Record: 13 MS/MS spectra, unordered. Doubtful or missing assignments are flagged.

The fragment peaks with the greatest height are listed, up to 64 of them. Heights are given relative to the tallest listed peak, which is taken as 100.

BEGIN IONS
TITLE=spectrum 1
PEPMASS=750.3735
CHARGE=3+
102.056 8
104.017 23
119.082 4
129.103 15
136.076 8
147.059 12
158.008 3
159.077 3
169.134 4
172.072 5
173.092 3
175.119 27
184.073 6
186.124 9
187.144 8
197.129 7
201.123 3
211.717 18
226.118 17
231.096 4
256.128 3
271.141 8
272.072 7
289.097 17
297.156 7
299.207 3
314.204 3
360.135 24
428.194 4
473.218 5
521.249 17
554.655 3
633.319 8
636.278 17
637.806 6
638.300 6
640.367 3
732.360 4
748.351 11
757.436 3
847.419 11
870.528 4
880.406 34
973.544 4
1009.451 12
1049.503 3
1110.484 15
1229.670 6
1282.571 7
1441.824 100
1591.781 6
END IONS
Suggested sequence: C[+71.0371]NALGKPVITATQ[+0.9840]MLDSMQR
Confidence in the match: fairly confident, 90%
From protein: Pyruvate kinase (pyk, P80885) | Position in protein: 267-286 | Species: Bacillus subtilis | Measured neutral mass: 2248.099 Da
Peak annotations: 147.059 = a1, 175.119 = y1, 272.072 = b2-NH3, 289.097 = b2, 299.207 = int LGK, 360.135 = b3, 473.218 = b4, 521.249 = y4, 636.278 = y5, 880.406 = y7, 1009.451 = y8, 1110.484 = y9, 1282.571 = y11, 1591.781 = y14

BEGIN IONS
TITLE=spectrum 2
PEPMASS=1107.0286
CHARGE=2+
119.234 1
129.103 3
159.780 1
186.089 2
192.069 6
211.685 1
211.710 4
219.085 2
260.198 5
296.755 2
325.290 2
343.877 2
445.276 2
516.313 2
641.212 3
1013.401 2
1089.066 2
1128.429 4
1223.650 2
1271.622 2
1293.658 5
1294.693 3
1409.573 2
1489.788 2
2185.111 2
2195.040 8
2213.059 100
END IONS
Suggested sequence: SGETEDSTIADIAVATNAGQIK + a sodium ion in place of a proton (+21.982 Da) (site open)
Confidence in the match: tentative, 40%
Measured neutral mass: 2212.043 Da
Peak annotations: 129.103 = y1-H2O, 260.198 = y2, 445.276 = y4, 516.313 = y5, 1013.401 = b10, 1128.429 = b11, 2213.059 = precursor

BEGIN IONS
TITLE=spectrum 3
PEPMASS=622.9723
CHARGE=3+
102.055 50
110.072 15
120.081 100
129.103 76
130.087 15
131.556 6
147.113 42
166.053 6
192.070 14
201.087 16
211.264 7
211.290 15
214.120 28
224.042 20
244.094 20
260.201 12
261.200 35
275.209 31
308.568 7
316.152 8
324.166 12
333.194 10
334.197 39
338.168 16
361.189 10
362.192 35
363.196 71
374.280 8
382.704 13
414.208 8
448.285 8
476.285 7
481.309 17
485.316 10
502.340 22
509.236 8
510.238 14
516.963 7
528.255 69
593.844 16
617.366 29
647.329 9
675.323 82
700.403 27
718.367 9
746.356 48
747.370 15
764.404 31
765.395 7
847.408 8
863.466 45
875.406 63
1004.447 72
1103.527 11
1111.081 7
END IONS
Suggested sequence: RQENFAEEVM[Oxidation]N[Deamidated]QVKK
Confidence in the match: fairly confident, 90%
Also possible: RQENFAEEVM[Oxidation]NQ[Deamidated]VKK [doubtful, 5%]
These differ only in where the modification sits.
Theoretical neutral mass: 1865.8942 Da | Precursor error: +0.5 ppm | Explained intensity: 69% | From protein: Elongation factor Ts (tsf, P80700) | Position in protein: 279-293 | Species: Bacillus subtilis | Measured neutral mass: 1865.895 Da | Order not fixed by the main ion series: R1-E3
Peak annotations for the first candidate: 102.055 = E immonium, 120.081 = F immonium, 129.103 = y1-H2O, 130.087 = y1-NH3, 147.113 = y1, 201.087 = int AE, 244.094 = int EN, 275.209 = y2, 338.168 = b5^2, 374.280 = y3, 382.704 = y6^2, 414.208 = b3, 485.316 = y4-NH3, 502.340 = y4, 510.238 = b4-H2O, 528.255 = b4, 617.366 = y5, 647.329 = a5, 675.323 = b5, 700.403 = y6-CH4SO, 718.367 = a6, 746.356 = b6, 747.370 = y6-NH3, 764.404 = y6, 847.408 = y14-NH3^2, 863.466 = y7, 875.406 = b7, 1004.447 = b8, 1103.527 = b9

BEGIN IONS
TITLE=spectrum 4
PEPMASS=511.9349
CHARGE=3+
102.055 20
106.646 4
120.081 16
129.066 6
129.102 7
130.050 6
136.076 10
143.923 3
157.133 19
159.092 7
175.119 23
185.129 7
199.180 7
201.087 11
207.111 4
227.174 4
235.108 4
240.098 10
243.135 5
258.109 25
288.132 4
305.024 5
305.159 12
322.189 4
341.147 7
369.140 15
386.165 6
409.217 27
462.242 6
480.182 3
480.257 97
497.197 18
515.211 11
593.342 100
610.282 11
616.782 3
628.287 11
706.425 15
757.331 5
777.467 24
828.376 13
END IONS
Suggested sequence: Q[Deamidated]GAEQIEAILASFR
Confidence in the match: leaning, 65%
Also possible: QGAEQ[Deamidated]IEAILASFR [doubtful, 30%]
These differ only in where the modification sits.
From protein: Phosphoglucomutase (pgcA, P18159) | Position in protein: 467-480 | Species: Bacillus subtilis | Measured neutral mass: 1532.783 Da
Peak annotations for the first candidate: 102.055 = a1, 120.081 = F immonium, 129.066 = int GA, 157.133 = int AI-CO, 175.119 = y1, 185.129 = int AI, 199.180 = int IL-CO, 201.087 = int AE, 207.111 = int SF-CO, 227.174 = int IL, 235.108 = int SF, 240.098 = b3-H2O, 243.135 = int IE, 258.109 = b3, 305.159 = y2-NH3, 322.189 = y2, 369.140 = b4-H2O, 386.165 = int GAEQ, 409.217 = y3, 462.242 = y4-H2O, 480.257 = y4, 497.197 = b5-H2O, 515.211 = b5, 593.342 = y5, 610.282 = b6-H2O, 628.287 = b6, 706.425 = y6, 757.331 = b7, 777.467 = y7, 828.376 = b8

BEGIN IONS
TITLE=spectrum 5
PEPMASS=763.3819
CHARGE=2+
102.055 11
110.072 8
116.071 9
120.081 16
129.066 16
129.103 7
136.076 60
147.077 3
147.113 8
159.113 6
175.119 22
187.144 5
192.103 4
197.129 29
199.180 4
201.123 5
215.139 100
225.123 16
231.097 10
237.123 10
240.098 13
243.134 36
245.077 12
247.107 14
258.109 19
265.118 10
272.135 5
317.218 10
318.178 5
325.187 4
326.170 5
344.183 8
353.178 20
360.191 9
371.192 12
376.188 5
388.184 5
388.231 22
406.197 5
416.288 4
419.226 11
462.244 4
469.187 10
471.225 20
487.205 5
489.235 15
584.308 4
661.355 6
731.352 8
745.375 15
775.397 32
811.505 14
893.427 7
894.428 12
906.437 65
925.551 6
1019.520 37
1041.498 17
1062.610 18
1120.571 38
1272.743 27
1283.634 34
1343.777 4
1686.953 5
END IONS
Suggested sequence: EIYTLMNELTE[Methyl]R
Confidence in the match: fairly confident, 90%
Theoretical neutral mass: 1524.7494 Da | Precursor error: -0.1 ppm | Explained intensity: 55% | From protein: Ribose import ATP-binding protein RbsA (rbsA, P36947) | Position in protein: 431-442 | Species: Bacillus subtilis | Measured neutral mass: 1524.749 Da | Order not fixed by the main ion series: E1-I2, E8-L9
Peak annotations: 102.055 = a1, 136.076 = Y immonium, 175.119 = y1, 215.139 = a2, 225.123 = b2-H2O, 237.123 = int YT-CO, 243.134 = b2, 247.107 = int YT-H2O, 265.118 = int YT, 318.178 = y2, 326.170 = int ELT-H2O, 344.183 = int ELT, 388.184 = b3-H2O, 406.197 = b3, 419.226 = y3, 489.235 = b4-H2O, 661.355 = y5, 775.397 = y6, 906.437 = y7, 1019.520 = y8, 1120.571 = y9, 1283.634 = y10

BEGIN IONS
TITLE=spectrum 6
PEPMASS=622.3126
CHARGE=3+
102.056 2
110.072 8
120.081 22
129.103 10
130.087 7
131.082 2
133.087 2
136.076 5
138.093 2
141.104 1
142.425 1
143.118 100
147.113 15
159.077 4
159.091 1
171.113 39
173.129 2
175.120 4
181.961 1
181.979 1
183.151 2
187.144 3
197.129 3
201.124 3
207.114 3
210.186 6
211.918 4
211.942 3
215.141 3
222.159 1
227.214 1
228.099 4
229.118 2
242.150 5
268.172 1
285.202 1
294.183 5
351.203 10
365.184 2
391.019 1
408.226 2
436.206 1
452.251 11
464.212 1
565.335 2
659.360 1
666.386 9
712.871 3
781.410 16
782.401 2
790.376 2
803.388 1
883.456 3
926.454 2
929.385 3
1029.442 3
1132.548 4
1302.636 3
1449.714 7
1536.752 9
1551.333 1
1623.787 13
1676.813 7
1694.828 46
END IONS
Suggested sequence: AVASSFGLDTIDTLTGFK with a sodium ion in place of a proton (+21.982 Da) (unlocalised)
Confidence in the match: fairly confident, 90%
From protein: Phosphoglucomutase (pgcA, P18159) | Position in protein: 364-381 | Species: Bacillus subtilis | Measured neutral mass: 1863.916 Da
Peak annotations: 120.081 = F immonium, 129.103 = y1-H2O, 130.087 = y1-NH3, 131.082 = int AS-CO, 143.118 = a2, 147.113 = y1, 159.077 = int AS, 171.113 = b2, 187.144 = int TI-CO, 197.129 = int TI-H2O, 201.124 = int ID-CO, 215.141 = int TI, 229.118 = int ID, 242.150 = b3, 294.183 = y2, 351.203 = y3, 452.251 = y4, 565.335 = y5, 666.386 = y6, 781.410 = y7, 803.388 = y15-H2O^2, 1132.548 = y10, 1449.714 = y13, 1536.752 = y14, 1623.787 = y15, 1676.813 = y16-H2O, 1694.828 = y16

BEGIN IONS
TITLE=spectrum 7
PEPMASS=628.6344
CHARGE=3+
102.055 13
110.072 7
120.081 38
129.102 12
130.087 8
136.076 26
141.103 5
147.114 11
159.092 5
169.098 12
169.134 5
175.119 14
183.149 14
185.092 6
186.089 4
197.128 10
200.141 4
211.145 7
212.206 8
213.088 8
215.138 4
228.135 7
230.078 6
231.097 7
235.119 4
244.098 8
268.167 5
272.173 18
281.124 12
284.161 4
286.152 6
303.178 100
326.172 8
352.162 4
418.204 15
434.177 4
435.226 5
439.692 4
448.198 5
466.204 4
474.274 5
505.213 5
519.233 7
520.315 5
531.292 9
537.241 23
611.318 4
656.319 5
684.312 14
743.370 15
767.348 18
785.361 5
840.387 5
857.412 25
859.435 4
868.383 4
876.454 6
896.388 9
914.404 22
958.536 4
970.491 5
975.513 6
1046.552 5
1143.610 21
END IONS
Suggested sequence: E[Methyl]HANAFTELNDPIDQR
Confidence in the match: fairly confident, 90%
Theoretical neutral mass: 1882.8810 Da | Precursor error: +0.2 ppm | Explained intensity: 67% | From protein: Lysine--tRNA ligase (lysS, P37477) | Position in protein: 417-432 | Species: Bacillus subtilis | Measured neutral mass: 1882.881 Da | Order not fixed by the main ion series: E1-H2, D11-P12
Peak annotations: 102.055 = E immonium, 110.072 = H immonium, 120.081 = F immonium, 175.119 = y1, 183.149 = int PI-CO, 185.092 = int DP-CO, 186.089 = int AN, 200.141 = int LN-CO, 211.145 = int PI, 213.088 = int DP, 228.135 = int LN, 230.078 = int ND, 231.097 = int TE, 281.124 = b2, 286.152 = y2-NH3, 303.178 = y2, 326.172 = int DPI, 352.162 = b3, 418.204 = y3, 448.198 = b4-H2O, 466.204 = b4, 519.233 = b5-H2O, 531.292 = y4, 537.241 = b5, 611.318 = y5-NH3, 656.319 = a6, 684.312 = b6, 743.370 = y6, 767.348 = b7-H2O, 785.361 = b7, 840.387 = y7-NH3, 857.412 = y7, 896.388 = b8-H2O, 914.404 = b8, 970.491 = y8

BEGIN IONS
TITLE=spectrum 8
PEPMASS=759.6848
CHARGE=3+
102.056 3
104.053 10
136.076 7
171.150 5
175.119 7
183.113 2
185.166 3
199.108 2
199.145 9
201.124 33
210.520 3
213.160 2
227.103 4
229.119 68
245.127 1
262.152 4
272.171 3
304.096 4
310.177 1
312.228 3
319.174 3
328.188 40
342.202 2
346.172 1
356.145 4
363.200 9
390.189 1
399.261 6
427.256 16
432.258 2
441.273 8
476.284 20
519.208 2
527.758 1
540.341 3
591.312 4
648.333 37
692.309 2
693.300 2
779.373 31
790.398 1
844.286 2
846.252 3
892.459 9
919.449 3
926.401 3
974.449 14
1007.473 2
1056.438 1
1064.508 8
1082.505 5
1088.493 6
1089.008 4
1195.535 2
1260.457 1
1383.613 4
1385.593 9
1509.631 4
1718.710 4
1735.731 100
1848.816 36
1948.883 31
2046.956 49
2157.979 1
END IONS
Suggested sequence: VEVVIPEEYMGDIMGDITSR and an aluminium ion in place of three protons (+23.958 Da), position not fixed by the fragments
Confidence in the match: fairly confident, 90%
From protein: Elongation factor G (fusA, P80868) | Position in protein: 606-625 | Species: Bacillus subtilis | Measured neutral mass: 2276.033 Da
Peak annotations: 102.056 = E immonium, 104.053 = M immonium, 136.076 = Y immonium, 171.150 = int VV-CO, 175.119 = y1, 185.166 = int VI-CO, 199.145 = int VV, 201.124 = a2, 213.160 = int VI, 229.119 = b2, 245.127 = y2-NH3, 262.152 = y2, 304.096 = int MGD, 310.177 = b3-H2O, 312.228 = int VVI, 328.188 = b3, 346.172 = y3-NH3, 363.200 = y3, 390.189 = y7^2, 399.261 = a4, 427.256 = b4, 441.273 = int EVVI, 476.284 = y4, 540.341 = b5, 591.312 = y5, 648.333 = y6, 779.373 = y7, 790.398 = b7, 892.459 = y8, 1064.508 = y10, 1082.505 = b9, 1385.593 = b12

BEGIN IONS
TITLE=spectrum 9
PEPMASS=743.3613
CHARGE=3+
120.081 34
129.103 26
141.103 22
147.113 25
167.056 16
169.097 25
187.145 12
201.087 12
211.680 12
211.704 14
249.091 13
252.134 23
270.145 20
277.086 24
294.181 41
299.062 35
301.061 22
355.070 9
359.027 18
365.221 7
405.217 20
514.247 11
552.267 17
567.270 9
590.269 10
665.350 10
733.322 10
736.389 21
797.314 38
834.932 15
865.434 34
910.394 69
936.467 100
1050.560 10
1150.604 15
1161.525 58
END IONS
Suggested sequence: M[Oxidation]ENGIVDLPATLAEALEEFK + a sodium ion in place of a proton (+21.982 Da) (site open)
Confidence in the match: fairly confident, 90%
From protein: Glutamine synthetase (glnA, P12425) | Position in protein: 381-400 | Species: Bacillus subtilis | Measured neutral mass: 2227.062 Da
Peak annotations: 120.081 = F immonium, 129.103 = y1-H2O, 141.103 = int PA-CO, 147.113 = y1, 169.097 = int PA, 201.087 = int AE, 252.134 = int PAT-H2O, 270.145 = int PAT, 294.181 = y2, 405.217 = y3-H2O, 552.267 = y4, 665.350 = y5, 736.389 = y6, 797.314 = b7, 865.434 = y7, 910.394 = b8, 936.467 = y8, 1150.604 = y10, 1161.525 = b11-H2O

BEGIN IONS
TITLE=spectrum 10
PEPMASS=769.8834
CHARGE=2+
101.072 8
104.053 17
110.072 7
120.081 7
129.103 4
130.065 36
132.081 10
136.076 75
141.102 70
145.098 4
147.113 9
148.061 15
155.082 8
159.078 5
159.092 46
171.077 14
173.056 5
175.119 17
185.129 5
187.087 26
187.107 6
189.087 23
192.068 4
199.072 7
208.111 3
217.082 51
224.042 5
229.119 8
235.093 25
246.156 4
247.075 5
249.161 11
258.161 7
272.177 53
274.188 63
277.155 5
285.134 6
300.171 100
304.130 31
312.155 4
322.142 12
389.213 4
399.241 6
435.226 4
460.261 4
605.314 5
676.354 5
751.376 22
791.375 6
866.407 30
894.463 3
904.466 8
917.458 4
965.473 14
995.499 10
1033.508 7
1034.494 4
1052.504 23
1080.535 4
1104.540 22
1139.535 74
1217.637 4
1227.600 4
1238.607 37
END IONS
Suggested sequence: no reliable match
Measured neutral mass: 1537.752 Da

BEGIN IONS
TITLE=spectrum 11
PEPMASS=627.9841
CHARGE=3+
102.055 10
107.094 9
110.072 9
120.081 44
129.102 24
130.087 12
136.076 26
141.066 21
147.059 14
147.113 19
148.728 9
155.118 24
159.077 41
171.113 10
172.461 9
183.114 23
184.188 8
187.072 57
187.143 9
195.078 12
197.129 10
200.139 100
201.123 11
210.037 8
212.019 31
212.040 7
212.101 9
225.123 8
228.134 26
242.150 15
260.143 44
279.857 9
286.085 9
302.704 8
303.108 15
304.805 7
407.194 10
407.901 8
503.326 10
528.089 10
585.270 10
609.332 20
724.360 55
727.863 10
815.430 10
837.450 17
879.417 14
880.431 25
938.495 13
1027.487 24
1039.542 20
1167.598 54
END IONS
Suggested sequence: GELQC[+71.0371]IGATTLDE[+14.0157]YRK
Confidence in the match: doubtful, 20%
Also possible: GELQC[+71.0371]IGATTLDEYR[+14.0157]K [doubtful, 15%]
These differ only in where the modification sits.
Measured neutral mass: 1880.930 Da
Peak annotations for the first candidate: 102.055 = E immonium, 129.102 = y1-H2O, 130.087 = y1-NH3, 136.076 = Y immonium, 147.113 = y1, 159.077 = a2, 187.072 = b2, 242.150 = int IGA, 609.332 = y4, 724.360 = y5, 727.863 = y12^2, 837.450 = y6, 938.495 = y7, 1027.487 = b10-H2O, 1039.542 = y8, 1167.598 = y10

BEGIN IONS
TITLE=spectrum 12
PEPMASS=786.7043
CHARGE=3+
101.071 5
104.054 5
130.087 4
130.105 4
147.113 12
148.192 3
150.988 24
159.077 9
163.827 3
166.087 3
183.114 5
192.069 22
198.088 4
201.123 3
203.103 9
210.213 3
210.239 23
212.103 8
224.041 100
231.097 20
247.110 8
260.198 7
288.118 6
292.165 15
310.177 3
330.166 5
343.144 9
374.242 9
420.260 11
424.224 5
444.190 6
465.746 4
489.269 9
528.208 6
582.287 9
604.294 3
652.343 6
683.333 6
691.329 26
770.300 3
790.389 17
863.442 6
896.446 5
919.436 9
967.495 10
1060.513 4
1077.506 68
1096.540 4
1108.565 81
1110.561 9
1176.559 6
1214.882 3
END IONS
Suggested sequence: KYKPN[+0.9840]M[+15.9949]TC[+71.0371]QVTGEVSDDNLK
Confidence in the match: tentative, 55%
Also possible: KYKPNM[+15.9949]TC[+71.0371]QVTGEVSDDNLK picked at isotope +1 [doubtful, 20%]; KYKPNM[+15.9949]TC[+71.0371]Q[+0.9840]VTGEVSDDNLK [doubtful, 10%]
The extra dalton could be deamidation or an isotope peak.
From protein: Transition state regulatory protein AbrB (abrB, P08874) | Position in protein: 49-68 | Species: Bacillus subtilis | Measured neutral mass: 2357.091 Da
Peak annotations for the first candidate: 101.071 = Q immonium, 104.054 = M immonium, 130.087 = y1-NH3, 147.113 = y1, 260.198 = y2, 288.118 = int TGE, 292.165 = b2, 374.242 = y3, 420.260 = b3, 489.269 = y4, 604.294 = y5, 691.329 = y6, 790.389 = y7, 919.436 = y8, 1077.506 = y10, 1176.559 = y11

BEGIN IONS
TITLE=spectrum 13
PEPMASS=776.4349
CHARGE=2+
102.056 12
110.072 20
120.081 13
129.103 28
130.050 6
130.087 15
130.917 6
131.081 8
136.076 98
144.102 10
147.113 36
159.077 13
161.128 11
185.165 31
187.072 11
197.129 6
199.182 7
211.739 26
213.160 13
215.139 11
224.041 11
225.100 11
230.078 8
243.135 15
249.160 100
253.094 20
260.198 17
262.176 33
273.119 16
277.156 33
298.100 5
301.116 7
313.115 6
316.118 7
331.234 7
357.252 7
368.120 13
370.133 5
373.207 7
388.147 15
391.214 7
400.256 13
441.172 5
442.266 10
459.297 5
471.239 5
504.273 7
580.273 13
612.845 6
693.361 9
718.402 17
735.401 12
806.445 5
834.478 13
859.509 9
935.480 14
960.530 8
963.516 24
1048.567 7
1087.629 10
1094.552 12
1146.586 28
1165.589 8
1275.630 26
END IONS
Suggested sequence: LVDHDIIEILE[Methyl]TK
Confidence in the match: tentative, 45%
Measured neutral mass: 1550.855 Da
Peak annotations: 102.056 = E immonium, 110.072 = H immonium, 129.103 = y1-H2O, 130.087 = y1-NH3, 147.113 = y1, 185.165 = a2, 213.160 = b2, 368.120 = int DHD, 373.207 = y3-H2O, 391.214 = y3, 580.273 = b5, 612.845 = y10^2, 693.361 = b6, 806.445 = b7, 859.509 = y7, 935.480 = b8, 1048.567 = b9, 1087.629 = y9

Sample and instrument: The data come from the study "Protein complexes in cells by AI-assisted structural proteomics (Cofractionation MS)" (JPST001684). Sample origin: Bacillus subtilis subsp. subtilis str. 168. Proteins were subjected to digestion with trypsin. Instrument for these spectra: Q Exactive.